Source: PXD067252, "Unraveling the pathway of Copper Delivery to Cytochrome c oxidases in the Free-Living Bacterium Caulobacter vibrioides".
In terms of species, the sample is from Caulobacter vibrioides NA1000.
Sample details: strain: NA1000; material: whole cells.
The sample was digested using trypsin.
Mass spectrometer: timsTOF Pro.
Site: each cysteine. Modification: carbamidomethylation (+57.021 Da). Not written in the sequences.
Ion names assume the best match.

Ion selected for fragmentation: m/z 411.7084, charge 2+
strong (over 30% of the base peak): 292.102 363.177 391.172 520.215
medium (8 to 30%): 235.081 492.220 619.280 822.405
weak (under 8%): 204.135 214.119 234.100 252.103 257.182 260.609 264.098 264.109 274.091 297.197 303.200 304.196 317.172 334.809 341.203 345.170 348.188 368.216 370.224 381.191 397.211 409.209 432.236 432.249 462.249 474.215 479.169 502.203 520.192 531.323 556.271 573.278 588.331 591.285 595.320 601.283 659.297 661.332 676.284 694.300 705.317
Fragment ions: b5 520.22, a4 363.18, b4 391.17, b3 292.10, a5 492.22, b2 235.08, p 822.41, b6 619.28, y2 204.14, a3 264.11, b5-18 502.20, y3 303.20, a6 591.29, y6 588.33, b5^2 260.61, b3-18 274.09, y4 432.25
Candidates, best first:
1. HN(-nh3)GVEVGK: 0.55